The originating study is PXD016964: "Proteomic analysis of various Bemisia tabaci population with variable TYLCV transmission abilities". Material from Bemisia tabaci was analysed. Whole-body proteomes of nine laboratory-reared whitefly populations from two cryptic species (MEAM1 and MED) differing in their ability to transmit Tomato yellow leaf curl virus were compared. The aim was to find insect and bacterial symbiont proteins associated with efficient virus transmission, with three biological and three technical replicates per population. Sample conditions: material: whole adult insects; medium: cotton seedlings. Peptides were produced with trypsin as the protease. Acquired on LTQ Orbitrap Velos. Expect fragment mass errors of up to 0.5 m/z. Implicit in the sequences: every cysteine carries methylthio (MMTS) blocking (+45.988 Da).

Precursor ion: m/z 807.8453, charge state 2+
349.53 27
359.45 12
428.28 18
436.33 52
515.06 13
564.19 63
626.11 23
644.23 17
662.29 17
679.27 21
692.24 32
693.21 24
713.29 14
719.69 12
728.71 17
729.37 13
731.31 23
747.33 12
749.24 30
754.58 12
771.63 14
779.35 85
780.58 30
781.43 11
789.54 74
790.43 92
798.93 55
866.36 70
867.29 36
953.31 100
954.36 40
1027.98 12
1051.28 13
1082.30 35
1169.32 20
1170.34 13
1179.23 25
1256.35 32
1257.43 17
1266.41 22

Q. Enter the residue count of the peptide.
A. The peptide is 16 residues long.

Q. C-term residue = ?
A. R, that is, arginine.

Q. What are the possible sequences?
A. SAAESSESSSQQSSSR (near certain)

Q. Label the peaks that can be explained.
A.
m/z 436.33: y4
m/z 564.19: y5
m/z 692.24: y6
m/z 779.35: y7
m/z 866.36: y8
m/z 953.31: y9
m/z 1082.30: y10
m/z 1169.32: y11
m/z 1256.35: y12
m/z 728.71: y14^2
m/z 662.29: b7
m/z 749.24: b8
m/z 1051.28: b11
m/z 1179.23: b12
m/z 1266.41: b13
m/z 428.28: b5-H2O
m/z 515.06: b6-H2O
m/z 644.23: b7-H2O
m/z 731.31: b8-H2O
m/z 798.93: parent-H2O^2
m/z 867.29: y8 iso1
m/z 954.36: y9 iso1
m/z 1170.34: y11 iso1
m/z 1257.43: y12 iso1

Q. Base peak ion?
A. m/z 953.31 = y9; the last 9 residues (SSSQQSSSR), charge 1+.

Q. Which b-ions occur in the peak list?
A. b7, b8, b11, b12 and b13.

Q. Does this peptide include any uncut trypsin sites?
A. No.